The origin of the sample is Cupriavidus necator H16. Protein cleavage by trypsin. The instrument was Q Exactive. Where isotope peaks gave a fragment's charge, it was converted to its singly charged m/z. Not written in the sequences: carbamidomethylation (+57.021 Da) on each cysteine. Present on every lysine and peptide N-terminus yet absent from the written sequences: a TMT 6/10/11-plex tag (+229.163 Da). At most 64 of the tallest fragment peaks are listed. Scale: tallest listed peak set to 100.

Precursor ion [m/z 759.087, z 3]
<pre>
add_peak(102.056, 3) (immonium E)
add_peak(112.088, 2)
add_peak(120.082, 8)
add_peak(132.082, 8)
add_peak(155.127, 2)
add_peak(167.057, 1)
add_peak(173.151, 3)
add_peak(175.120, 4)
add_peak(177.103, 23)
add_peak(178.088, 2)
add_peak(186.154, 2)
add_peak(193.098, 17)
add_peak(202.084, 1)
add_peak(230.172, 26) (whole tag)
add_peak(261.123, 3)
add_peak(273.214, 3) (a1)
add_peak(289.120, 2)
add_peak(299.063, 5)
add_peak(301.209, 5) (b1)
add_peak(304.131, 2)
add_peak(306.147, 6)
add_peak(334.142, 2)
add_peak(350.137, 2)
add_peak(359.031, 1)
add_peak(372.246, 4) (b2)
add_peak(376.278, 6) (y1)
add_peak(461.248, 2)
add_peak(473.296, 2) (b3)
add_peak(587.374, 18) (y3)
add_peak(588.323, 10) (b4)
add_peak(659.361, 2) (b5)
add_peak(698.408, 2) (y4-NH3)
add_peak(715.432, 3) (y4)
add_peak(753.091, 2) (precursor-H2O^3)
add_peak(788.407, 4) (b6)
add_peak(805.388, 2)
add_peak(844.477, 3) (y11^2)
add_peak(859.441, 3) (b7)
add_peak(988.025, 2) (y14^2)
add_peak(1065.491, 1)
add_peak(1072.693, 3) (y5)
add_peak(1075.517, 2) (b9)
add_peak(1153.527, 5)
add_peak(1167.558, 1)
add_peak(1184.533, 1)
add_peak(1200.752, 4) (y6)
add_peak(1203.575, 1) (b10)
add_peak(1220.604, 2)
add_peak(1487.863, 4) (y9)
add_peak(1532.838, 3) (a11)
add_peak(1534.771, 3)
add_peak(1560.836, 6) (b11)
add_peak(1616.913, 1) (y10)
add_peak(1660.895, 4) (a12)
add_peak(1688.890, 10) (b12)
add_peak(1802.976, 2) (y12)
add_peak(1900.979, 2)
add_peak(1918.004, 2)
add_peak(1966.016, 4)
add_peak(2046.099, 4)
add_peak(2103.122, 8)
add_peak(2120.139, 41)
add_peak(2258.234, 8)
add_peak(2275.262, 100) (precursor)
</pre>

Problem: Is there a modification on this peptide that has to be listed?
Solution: No, nothing to report.

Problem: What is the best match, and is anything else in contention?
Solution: AATDAEASEQKQPNK 0.99